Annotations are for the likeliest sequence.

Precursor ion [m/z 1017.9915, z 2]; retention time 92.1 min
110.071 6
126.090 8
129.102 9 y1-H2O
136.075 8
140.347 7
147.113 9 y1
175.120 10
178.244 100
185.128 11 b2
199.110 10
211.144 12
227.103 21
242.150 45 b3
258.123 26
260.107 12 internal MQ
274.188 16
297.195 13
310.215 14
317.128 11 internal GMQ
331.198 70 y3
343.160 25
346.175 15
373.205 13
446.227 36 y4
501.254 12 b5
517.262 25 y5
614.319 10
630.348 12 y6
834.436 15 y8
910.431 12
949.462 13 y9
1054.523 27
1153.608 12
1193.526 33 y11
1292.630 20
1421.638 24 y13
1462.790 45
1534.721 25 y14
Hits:
1. LAGMQLEVDEDGFIADPSK (prob. 99%)
Modifications: none | Molecular formula: C88H139N21O32S | Calculated mass: 2033.9616 Da | Precursor mass error: +3.4 ppm | Intensity explained: 46% | Bonds covered: 12 of 18 | Source protein: DsrC-like protein (Moth_1632, Q2RI05) | Residues the ladder does not order: L1-A2, M4-Q5, E7-V8, D9-E10, G12-F13, P17-S18

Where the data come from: Origin (species): Moorella thermoacetica ATCC 39073. The sample: strain: ATCC 39073. Proteolysis: trypsin. Tandem mass spectra were obtained on Orbitrap Fusion Lumos by means of HCD fragmentation.